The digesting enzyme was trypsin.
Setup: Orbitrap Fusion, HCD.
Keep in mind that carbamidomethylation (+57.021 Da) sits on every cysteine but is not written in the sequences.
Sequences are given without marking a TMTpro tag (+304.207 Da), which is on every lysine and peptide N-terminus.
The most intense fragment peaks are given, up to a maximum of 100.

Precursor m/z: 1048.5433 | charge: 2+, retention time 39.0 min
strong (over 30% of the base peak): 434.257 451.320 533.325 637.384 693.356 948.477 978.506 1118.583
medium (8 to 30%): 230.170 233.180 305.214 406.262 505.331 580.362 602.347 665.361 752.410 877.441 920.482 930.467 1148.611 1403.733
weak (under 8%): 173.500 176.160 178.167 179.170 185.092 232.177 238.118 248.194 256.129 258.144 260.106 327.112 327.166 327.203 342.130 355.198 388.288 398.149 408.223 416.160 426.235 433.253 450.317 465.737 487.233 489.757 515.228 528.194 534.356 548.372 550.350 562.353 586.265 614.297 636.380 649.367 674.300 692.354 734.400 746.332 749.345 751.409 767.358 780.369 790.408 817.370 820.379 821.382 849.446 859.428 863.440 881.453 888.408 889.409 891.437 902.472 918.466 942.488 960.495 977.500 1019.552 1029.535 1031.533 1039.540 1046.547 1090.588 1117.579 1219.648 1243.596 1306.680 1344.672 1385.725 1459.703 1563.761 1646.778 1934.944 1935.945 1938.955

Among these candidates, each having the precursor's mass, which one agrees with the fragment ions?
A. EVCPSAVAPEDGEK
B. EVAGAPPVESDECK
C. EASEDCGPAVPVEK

Result: A, EVCPSAVAPEDGEK. Matched ions (b and y): 20 for A, 4 for B and 3 for C.

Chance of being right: 0.99
Fragment annotation:
* 185.092 = int(PS)
* 238.118 = int(PSA-H2O)
* 256.129 = int(PSA)
* 258.144 = int(SAV)
* 260.106 = int(VC)
* 305.214 = tag ion
* 342.130 = int(PED)
* 355.198 = int(PSAV)
* 406.262 = a1+
* 416.160 = int(CPSA)
* 426.235 = int(PSAVA)
* 434.257 = b1+
* 451.320 = y1+
* 505.331 = a2+
* 528.194 = int(PEDGE)
* 533.325 = b2+
* 562.353 = y2-H2O+
* 580.362 = y2+
* 637.384 = y3+
* 665.361 = a3+
* 693.356 = b3+
* 734.400 = y4-H2O+
* 752.410 = y4+
* 790.408 = b4+
* 849.446 = a5+
* 859.428 = b5-H2O+
* 863.440 = y5-H2O+
* 877.441 = b5+
* 881.453 = y5+
* 920.482 = a6+
* 930.467 = b6-H2O+
* 948.477 = b6+
* 960.495 = y6-H2O+
* 978.506 = y6+
* 1029.535 = b7-H2O+
* 1031.533 = y7-H2O+
* 1039.540 = precursor-H2O++
* 1090.588 = a8+
* 1118.583 = b8+
* 1148.611 = y8+
* 1219.648 = y9+
* 1306.680 = y10+
* 1344.672 = b10+
* 1385.725 = y11-H2O+
* 1403.733 = y11+
* 1459.703 = b11+
* 1563.761 = y12+